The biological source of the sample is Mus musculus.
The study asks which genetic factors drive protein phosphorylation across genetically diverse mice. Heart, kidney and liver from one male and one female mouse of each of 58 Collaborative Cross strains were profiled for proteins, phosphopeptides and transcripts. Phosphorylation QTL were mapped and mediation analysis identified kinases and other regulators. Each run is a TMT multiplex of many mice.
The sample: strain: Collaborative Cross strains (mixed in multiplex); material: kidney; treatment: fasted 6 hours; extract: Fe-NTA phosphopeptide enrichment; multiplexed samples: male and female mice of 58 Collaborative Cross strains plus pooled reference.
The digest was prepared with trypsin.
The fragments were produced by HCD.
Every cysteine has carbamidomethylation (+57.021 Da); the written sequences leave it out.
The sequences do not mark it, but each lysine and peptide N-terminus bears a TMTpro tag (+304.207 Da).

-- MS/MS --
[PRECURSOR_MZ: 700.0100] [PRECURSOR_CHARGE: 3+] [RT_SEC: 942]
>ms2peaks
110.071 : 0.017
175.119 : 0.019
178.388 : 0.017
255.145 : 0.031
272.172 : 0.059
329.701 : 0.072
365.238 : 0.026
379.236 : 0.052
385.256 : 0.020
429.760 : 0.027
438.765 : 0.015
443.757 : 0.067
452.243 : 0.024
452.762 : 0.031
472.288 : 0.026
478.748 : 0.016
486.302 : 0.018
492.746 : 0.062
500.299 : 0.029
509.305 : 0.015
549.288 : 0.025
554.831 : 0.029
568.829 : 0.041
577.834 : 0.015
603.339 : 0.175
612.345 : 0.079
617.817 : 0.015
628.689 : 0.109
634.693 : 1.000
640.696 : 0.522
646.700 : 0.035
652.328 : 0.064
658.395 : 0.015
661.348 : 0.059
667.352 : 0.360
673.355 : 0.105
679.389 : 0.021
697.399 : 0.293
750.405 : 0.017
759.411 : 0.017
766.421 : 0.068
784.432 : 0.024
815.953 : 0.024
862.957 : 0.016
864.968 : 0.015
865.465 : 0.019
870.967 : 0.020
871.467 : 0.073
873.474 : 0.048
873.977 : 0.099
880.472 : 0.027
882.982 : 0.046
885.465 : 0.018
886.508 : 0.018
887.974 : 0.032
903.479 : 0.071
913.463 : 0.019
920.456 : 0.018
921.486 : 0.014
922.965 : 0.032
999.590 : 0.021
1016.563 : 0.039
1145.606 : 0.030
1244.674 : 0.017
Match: RQS(ph)VELHS(ph)PQSLPR [0.99]
PTMs: phosphorylation on S3 and phosphorylation on S8
Calculated monoisotopic mass: 2097.0094 Da
Mass error: -0.6 ppm
Intensity explained: 36%
Backbone bonds with an ion: 8 of 13
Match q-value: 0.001
Protein match: Aquaporin-2 (Aqp2, P56402)
Observed mass: 2097.008 Da
Stretches of unproven order: R1-E5, P9-Q10
Annotation:
imm H 110.071
y1 175.119
y2-NH3 255.145
y2 272.172
b3-H3PO4²⁺ 329.701
b4-H3PO4²⁺ 379.236
y3 385.256
b5-H3PO4²⁺ 443.757
y8-H3PO4²⁺ 452.243
y4 472.288
b5²⁺ 492.746
b6-H3PO4²⁺ 500.299
b6²⁺ 549.288
b7-H3PO4²⁺ 568.829
b7²⁺ 617.817
b8-H3PO4²⁺ 652.328
b3-H3PO4 658.395
parent-H3PO4³⁺ 667.352
y6-H2O 679.389
y6 697.399
y7-H3PO4 766.421
b5-H3PO4 886.508
y8-H3PO4 903.479
b13-H3PO4²⁺ 913.463
b6-H3PO4 999.590
y9-H3PO4 1016.563
y10-H3PO4 1145.606
y11-H3PO4 1244.674